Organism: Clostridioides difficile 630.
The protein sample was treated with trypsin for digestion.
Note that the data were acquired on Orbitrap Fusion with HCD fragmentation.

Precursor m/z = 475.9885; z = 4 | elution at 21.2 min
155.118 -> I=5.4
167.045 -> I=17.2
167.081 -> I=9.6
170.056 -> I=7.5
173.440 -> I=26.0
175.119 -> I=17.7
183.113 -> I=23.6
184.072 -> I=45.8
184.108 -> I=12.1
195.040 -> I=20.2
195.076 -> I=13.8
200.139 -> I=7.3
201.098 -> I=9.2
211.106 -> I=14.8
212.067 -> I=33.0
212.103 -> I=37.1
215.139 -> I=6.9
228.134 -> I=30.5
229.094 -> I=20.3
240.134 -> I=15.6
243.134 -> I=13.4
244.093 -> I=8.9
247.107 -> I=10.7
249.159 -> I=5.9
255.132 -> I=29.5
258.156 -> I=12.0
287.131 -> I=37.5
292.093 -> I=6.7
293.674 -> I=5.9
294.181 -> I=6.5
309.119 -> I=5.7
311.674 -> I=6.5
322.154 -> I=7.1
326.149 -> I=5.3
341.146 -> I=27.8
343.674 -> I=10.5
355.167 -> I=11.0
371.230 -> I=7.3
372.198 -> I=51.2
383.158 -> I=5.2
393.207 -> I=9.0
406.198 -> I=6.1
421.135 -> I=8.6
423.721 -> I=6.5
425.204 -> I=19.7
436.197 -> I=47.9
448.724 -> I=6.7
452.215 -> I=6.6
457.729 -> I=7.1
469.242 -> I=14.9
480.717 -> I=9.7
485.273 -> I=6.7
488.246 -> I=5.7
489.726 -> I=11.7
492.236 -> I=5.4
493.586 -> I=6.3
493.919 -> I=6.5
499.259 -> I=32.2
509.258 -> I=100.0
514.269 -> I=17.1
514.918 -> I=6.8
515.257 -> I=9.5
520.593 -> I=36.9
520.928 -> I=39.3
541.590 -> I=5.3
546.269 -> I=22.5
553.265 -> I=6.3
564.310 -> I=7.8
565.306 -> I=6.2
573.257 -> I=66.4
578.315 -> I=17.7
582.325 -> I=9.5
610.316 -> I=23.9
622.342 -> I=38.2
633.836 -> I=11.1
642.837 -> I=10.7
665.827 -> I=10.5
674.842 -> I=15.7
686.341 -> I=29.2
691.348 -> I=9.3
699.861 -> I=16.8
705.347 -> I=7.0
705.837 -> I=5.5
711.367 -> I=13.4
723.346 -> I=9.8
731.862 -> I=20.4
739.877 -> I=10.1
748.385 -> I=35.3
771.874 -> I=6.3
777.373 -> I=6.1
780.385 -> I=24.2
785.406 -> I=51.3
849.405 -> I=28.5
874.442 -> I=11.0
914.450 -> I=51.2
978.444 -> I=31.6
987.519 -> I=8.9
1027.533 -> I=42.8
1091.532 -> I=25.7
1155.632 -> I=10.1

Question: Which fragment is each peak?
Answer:
509.258  y4-CH4SO
573.257  y4
785.406  y6-CH4SO
914.450  y7-CH4SO
372.198  y3-CH4SO
436.197  y3
1027.533  y8-CH4SO
520.928  y12^3+ isotope
622.342  y5-CH4SO
287.131  y4^2+
520.593  y12^3+
748.385  y12-CH4SO^2+
978.444  y7
228.134  b2
255.132  y4-CH4SO^2+
686.341  y5
849.405  y6
341.146  internal PNE
1091.532  y8
780.385  y12^2+
610.316  y9^2+
546.269  y8^2+
731.862  y11^2+
425.204  y6^2+
578.315  y9-CH4SO^2+
175.119  y1
514.269  y8-CH4SO^2+
699.861  y11-CH4SO^2+
674.842  y10^2+
469.242  internal PNEK
211.106  b2-NH3
711.367  internal PNEKLE
258.156  y2-CH4SO
489.726  y7^2+
642.837  y10-CH4SO^2+
343.674  y5^2+
665.827  y10-H2O^2+
1155.632  y9-CH4SO
723.346  y11-NH3^2+
480.717  y7-H2O^2+
582.325  internal PNEKL
393.207  y6-CH4SO^2+
200.139  a2
371.230  internal EKL
322.154  y2
457.729  y7-CH4SO^2+
485.273  internal NEKL
311.674  y5-CH4SO^2+
771.874  y12-NH3^2+
406.198  internal LEY
488.246  y11^3+

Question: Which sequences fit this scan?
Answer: INNPNEKLEYLHNM[+15.9949]R, 0.99

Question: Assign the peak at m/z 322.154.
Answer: The identity of the m/z 322.154 peak is y2: the last 2 residues (MR), charge 1+.